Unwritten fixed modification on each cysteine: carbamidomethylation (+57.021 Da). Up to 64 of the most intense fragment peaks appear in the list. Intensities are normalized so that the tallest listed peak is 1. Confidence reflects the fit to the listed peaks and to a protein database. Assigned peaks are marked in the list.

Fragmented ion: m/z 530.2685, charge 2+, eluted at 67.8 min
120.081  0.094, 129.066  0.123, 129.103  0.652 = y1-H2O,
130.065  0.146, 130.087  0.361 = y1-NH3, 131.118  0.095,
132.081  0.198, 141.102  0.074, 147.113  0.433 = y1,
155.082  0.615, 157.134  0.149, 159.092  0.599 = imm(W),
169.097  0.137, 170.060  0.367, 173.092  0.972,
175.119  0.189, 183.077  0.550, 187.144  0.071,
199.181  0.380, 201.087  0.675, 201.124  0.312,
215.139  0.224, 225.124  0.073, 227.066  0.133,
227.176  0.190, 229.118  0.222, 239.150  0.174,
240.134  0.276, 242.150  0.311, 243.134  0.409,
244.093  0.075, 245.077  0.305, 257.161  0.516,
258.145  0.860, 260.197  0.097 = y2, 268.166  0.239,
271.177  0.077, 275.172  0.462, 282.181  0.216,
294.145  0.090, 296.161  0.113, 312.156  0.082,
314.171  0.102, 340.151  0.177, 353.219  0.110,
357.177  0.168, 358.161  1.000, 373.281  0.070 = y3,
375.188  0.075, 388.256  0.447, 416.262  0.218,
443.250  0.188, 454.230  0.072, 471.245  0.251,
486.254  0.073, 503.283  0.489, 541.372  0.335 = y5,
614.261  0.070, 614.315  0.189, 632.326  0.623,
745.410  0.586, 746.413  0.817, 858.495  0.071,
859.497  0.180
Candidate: WCGDPALLK [probable]
Theoretical neutral mass: 1058.5219 Da
Precursor error: +0.5 ppm
Intensity explained: 14%
Source protein: E3 ubiquitin-protein ligase UBR1 (Ubr1, O70481)
Residues: 1576-1584
Protein's organism: Mus musculus
Residues the ladder does not order: W1-D4, P5-A6
Probable second peptide in the scan: EAILEDLQK [z=2] - b2 at 201.087, y2 at 275.172, b3 at 314.171, y3 at 388.256, y4 at 503.283, y5 at 632.326, y6 at 745.410, y7 at 858.495

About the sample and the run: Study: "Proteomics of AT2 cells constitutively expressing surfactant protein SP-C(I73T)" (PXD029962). Organism(s): Mus musculus. AT2 cells isolated, proteins extracted by MPLEx, reduced, alkylated, trypsin digested, C18 desalted; nanoLC (70 cm C18) on Q Exactive HF-X, data-dependent HCD, label-free. Experimental condition: strain: C57BL/6J; material: isolated lung alveolar type 2 cells; genotype: Sftpc I73T knock-in (I73T/CreERT). The protease here was trypsin. Fragmentation | HCD.